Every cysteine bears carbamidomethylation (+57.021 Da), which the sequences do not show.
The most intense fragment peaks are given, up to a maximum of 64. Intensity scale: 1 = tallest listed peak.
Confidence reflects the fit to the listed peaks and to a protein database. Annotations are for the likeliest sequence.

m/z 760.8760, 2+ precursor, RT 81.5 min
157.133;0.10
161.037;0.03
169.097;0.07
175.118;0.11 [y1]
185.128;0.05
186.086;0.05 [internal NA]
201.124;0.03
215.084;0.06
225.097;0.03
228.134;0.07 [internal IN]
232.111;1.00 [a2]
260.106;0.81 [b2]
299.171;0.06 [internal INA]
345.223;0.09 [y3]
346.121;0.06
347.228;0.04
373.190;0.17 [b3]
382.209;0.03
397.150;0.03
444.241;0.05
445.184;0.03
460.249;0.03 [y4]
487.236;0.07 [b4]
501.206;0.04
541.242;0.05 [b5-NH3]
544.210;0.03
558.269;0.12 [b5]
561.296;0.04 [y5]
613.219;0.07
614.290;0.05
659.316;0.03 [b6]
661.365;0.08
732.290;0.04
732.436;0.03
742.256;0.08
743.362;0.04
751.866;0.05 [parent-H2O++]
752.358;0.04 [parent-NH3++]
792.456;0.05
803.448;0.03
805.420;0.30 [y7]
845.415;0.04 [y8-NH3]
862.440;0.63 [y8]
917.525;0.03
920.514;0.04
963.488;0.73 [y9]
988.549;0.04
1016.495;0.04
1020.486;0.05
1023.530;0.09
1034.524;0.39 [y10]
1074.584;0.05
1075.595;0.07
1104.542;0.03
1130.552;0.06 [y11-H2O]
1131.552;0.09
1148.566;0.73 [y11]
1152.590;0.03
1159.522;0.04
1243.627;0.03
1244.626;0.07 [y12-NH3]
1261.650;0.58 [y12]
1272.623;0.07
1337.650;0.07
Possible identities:
1. CVINATGPFTDAVR | 0.99
PTMs: only the fixed ones
Formula: C65H105N19O21S
Error: -5.2 ppm
Explained intensity: 76%
Residues the ladder does not order: C1-V2, P8-F9, A12-V13

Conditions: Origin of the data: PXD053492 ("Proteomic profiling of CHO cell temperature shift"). The sample was prepared from Cricetulus griseus. Sample conditions: strain: CHO-K1 (monoclonal antibody producing); material: cells; medium: SFM-II; treatment: temperature shift to 31 °C. Digestion enzyme: trypsin. The instrument in this experiment was Orbitrap Eclipse; ions were fragmented by HCD.